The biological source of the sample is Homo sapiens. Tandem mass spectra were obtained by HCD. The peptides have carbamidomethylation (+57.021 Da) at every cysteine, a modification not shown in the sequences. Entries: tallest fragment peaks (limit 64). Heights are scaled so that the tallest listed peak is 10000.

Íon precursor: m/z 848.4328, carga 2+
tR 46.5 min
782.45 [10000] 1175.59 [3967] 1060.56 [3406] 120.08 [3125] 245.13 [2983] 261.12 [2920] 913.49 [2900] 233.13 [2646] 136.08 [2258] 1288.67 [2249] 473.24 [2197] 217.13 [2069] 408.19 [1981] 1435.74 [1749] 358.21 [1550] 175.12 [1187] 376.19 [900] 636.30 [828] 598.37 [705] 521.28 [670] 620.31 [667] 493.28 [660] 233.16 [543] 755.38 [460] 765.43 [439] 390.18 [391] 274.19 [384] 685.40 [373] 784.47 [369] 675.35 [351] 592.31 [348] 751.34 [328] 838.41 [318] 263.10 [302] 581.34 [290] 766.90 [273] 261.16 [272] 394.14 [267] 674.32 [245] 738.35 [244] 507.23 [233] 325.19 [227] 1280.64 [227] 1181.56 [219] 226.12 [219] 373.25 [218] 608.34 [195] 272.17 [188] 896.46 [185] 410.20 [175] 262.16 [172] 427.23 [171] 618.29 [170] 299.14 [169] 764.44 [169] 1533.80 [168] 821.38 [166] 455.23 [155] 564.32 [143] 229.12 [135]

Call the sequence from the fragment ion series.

With m/z 848.4328 and charge 2+, the precursor has a neutral mass of 1694.851 Da.

Series: y; read from: C-terminus; start: water plus a proton (19.018):
y1 175.12: +156.10 = R
y2 274.19: +99.07 = V
y3 373.25: +99.06 = V
y5 598.37: +225.12 = maybe P + Q; order not shown
y6 685.40: +87.03 = S
y7 782.45: +97.05 = P
y8 913.49: +131.04 = M
y9 1060.56: +147.07 = F
y10 1175.59: +115.03 = D
y11 1288.67: +113.08 = L/I
y12 1435.74: +147.07 = F
Between the last y ion and the whole peptide (MH+): 260.12 = maybe L/I + M(+15.99), or P + Y; order not shown

b ions, from the N-terminus, starting at a proton (1.007):
b2 261.12: +260.11 = maybe L/I + M(+15.99), or P + Y; order not shown
b3 408.19: +147.07 = F
b4 521.28: +113.09 = L/I
b5 636.30: +115.02 = D

What the steps support is [260.11 Da]FLDFMPS[225.12 Da]VVR; they leave the rest open. Read L as L or I.

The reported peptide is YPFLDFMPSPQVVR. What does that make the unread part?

260.11 Da is YP, whose residues add up to 260.116.
225.12 Da is PQ, whose residues add up to 225.111.
Its calculated mass is 1694.849 Da, and the precursor gives 1694.851.

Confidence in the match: secure
Matched peaks: 175.12 (y1 +R); 274.19 (y2 +V); 373.25 (y3 +V); 598.37 (y5 +PQ); 685.40 (y6 +S); 782.45 (y7 +P); 913.49 (y8 +M); 1060.56 (y9 +F); 1175.59 (y10 +D); 1288.67 (y11 +L); 1435.74 (y12 +F); 766.90 (y13++ +P); 261.12 (b2 +YP); 408.19 (b3 +F); 521.28 (b4 +L); 636.30 (b5 +D); 581.34 (y5-NH3); 764.44 (y7-H2O); 896.46 (y8-NH3); 390.18 (b3-H2O); 618.29 (b5-H2O); 233.13 (a2); 493.28 (a4); 217.13 (internal PF-CO); 226.12 (internal PQ); 229.12 (internal LD); 233.16 (internal FL-CO); 245.13 (internal PF); 261.16 (internal FL); 263.10 (internal DF); 325.19 (internal PQV); 358.21 (internal PFL); 376.19 (internal FLD); 394.14 (internal DFM); 410.20 (internal PSPQ); 473.24 (internal PFLD); 507.23 (internal LDFM); 608.34 (internal PSPQVV); 620.31 (internal PFLDF); 120.08 (immonium F); 136.08 (immonium Y)